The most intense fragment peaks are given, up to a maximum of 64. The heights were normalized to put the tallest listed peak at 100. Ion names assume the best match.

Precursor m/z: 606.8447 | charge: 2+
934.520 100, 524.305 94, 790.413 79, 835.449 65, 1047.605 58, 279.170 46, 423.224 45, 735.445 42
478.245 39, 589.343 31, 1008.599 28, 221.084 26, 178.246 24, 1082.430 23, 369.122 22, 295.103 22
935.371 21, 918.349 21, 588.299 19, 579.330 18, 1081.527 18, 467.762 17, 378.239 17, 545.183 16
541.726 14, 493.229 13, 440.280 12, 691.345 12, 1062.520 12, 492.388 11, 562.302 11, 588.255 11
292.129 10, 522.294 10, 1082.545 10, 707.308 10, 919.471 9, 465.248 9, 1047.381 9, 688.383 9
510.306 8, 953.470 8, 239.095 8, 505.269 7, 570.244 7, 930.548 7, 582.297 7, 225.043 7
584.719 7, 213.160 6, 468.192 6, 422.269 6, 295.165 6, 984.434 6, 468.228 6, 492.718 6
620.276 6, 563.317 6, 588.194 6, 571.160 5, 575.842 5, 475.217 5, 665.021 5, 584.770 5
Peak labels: 279.170 [y2 +LF]; 378.239 [y3 +V]; 735.445 [y6 +PLF]; 478.245 [b3 +KYW]; 688.383 [b5 +PL]; 835.449 [b6 +F]; 934.520 [b7 +V]; 467.762 [b7²⁺]; 1047.605 [b8 +L]; 524.305 [b8²⁺]; 213.160 [int(VL)]
Suggested sequence: KYWPLFVLF - 0.99
Mods: none
Molecular formula: C66H89N11O11
Theoretical neutral mass: 1211.6743 Da
Mass error: +0.4 ppm
Share of listed intensity explained: 41%
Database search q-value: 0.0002
Measured neutral mass: 1211.675 Da
Likely also present: LLWDYVYQL/2 at m/z 606.82, with 423.224 [y3]; 522.294 [y4]; 691.345 [b5]; 790.413 [b6]

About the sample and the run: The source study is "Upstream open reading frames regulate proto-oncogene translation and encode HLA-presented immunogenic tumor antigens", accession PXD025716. The sample is from Homo sapiens. Sample details: material: CD34-enriched hematopoietic progenitor cells from mobilized blood; clinical group: benign (no hematological malignancy); extract: HLA class I peptides (W6/32 immunoaffinity); method: nano-LC-MS/MS, Orbitrap Fusion Lumos, CID, positive. No protease step here; the peptides were measured undigested. Spectra were acquired by CID fragmentation.